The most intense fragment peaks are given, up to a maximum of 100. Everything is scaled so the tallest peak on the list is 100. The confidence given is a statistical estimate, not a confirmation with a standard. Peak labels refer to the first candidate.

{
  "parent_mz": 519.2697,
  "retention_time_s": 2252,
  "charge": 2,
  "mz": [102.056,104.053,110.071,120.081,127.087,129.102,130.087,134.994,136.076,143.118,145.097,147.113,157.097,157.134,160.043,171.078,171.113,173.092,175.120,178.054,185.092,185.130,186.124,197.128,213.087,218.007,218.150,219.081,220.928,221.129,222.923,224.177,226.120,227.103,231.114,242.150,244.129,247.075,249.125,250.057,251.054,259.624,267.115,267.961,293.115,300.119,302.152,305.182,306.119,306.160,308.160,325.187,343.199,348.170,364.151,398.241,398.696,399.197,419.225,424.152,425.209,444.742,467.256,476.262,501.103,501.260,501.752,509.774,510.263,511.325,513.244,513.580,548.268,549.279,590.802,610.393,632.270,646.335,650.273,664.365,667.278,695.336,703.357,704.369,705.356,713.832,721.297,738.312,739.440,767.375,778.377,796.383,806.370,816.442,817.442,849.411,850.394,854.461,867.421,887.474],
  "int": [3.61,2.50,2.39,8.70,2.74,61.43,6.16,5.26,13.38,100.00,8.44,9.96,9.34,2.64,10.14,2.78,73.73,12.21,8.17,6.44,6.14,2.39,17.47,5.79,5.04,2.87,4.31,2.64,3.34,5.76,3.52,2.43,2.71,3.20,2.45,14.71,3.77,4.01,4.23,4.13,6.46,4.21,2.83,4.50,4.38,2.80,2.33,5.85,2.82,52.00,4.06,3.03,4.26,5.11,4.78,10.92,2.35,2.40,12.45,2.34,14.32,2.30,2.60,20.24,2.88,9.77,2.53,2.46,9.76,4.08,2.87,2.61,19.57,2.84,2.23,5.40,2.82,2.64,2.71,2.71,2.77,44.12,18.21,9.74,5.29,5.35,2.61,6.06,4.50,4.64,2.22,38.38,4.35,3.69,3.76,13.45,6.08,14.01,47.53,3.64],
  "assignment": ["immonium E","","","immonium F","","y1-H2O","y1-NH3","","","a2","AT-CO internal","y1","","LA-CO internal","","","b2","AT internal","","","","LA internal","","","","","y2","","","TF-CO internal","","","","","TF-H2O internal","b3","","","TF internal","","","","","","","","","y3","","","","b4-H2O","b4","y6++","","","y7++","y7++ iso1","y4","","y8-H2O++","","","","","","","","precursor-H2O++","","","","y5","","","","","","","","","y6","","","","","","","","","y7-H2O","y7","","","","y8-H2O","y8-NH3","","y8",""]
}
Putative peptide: GLATFENSAK, probability 99%
Elemental formula: C45H72N12O16; Monoisotopic mass: 1036.5189 Da; Intensity explained: 58%; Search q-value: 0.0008
Likely interfering peptide: KDMYEALGKPDMR, 3+, precursor 518.59. Ions: y1 at 175.120, b2 at 244.129, y2 at 306.160, y5 at 646.335, b5 at 667.278, y6 at 703.357, b6 at 738.312, y7 at 816.442, y8 at 887.474

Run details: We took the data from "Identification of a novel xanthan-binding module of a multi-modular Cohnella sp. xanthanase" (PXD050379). Sample origin: Cohnella sp. A xanthan-degrading Cohnella sp. isolate from spoiled food thickener was grown on LB, glucose mineral medium or xanthan mineral medium. Culture supernatant secretomes (three biological replicates per medium) were compared by label-free proteomics to find xanthan-induced enzymes, leading to the xanthanase CspXan9 and its novel CBM66 xanthan-binding module. Sample conditions: strain: 56 VKM B-36720; genome: JAZDQE000000000; material: culture supernatant (secretome); extract: in-gel tryptic digest. Proteolysis was carried out with trypsin. Which instrument and fragmentation? Q Exactive HF and HCD.